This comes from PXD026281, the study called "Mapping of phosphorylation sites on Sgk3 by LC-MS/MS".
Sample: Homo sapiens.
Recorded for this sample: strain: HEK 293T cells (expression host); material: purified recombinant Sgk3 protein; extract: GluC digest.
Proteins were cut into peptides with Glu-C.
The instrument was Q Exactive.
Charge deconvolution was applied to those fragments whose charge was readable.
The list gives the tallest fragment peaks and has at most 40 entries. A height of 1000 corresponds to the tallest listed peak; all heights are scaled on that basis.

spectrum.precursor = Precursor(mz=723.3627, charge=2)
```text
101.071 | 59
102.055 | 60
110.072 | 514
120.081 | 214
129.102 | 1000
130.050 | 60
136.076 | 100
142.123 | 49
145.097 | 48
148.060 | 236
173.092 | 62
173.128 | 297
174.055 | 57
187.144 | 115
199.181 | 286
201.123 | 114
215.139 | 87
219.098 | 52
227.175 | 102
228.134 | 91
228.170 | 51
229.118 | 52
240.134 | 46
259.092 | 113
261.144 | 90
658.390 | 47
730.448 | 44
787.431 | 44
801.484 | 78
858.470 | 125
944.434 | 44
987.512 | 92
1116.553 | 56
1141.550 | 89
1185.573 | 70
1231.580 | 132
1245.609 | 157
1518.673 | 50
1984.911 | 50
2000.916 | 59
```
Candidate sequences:
1. LTDEEAERLQLE [99%]
Chemical formula: C60H100N16O25; Calculated mass: 1444.7046 Da; From protein: Nuclear migration protein nudC (NUDC, Q9Y266); Location: 107-118; Protein's organism: Homo sapiens; Observed mass: 1444.711 Da; Order not fixed by the main ion series: L1-T2, L9-Q10
Fragment annotation:
- 101.071: imm Q
- 102.055: imm E
- 130.050: y1-H2O
- 148.060: y1
- 187.144: a2
- 215.139: b2
- 261.144: y2
- 658.390: y5
- 787.431: y6
- 858.470: y7
- 944.434: b8
- 987.512: y8
- 1116.553: y9
- 1185.573: b10
- 1231.580: y10